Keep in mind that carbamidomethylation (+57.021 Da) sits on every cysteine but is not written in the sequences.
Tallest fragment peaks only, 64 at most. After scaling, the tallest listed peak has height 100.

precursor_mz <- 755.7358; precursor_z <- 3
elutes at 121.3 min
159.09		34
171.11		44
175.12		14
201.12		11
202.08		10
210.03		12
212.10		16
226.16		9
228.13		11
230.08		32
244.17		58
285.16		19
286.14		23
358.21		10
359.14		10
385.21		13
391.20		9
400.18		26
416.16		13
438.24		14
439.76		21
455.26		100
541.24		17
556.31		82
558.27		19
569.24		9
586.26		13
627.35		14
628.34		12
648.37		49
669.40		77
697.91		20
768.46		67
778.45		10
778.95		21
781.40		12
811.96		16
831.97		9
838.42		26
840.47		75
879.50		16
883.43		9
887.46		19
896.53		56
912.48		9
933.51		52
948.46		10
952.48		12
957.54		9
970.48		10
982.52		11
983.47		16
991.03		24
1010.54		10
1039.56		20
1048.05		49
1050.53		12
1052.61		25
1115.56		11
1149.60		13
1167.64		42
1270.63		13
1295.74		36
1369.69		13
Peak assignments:
* 244.17 = y2 +PK
* 358.21 = y3 +N
* 455.26 = y4 +P
* 228.13 = y4²⁺
* 556.31 = y5 +T
* 669.40 = y6 +I
* 768.46 = y7 +V
* 896.53 = y8 +Q
* 1052.61 = y10 +GV
* 1167.64 = y11 +D
* 1295.74 = y12 +K
* 648.37 = y12²⁺
* 697.91 = y13²⁺ +V
* 811.96 = y15²⁺ +DL
* 840.47 = y16²⁺ +G
* 933.51 = y17²⁺ +W
* 991.03 = y18²⁺ +D
* 1048.05 = y19²⁺ +N
* 171.11 = b2 +GI
* 285.16 = b3 +N
* 400.18 = b4 +D
* 586.26 = b5 +W
* 1369.69 = b13
* 226.16 = y2-H2O
* 438.24 = y4-NH3
* 879.50 = y8-NH3
* 439.76 = y8-H2O²⁺
* 831.97 = y16-NH3²⁺
* 982.52 = y18-NH3²⁺
* 569.24 = b5-NH3
* 558.27 = a5
* 202.08 = ND-CO internal
* 212.10 = PN internal
* 230.08 = ND internal
* 286.14 = GDL internal
* 359.14 = DWG internal
* 385.21 = GDLV internal
* 416.16 = NDW internal
* 159.09 = W immonium
Putative peptide: GINDWGDLVKDGVQVITPNPK [confident]
Elemental formula: C101H161N27O32
Calculated mass: 2264.1801 Da
Error: +2.4 ppm
Backbone bonds with an ion: 16 of 20
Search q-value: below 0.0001

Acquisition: Digestion was done with trypsin. Instrument = Q Exactive.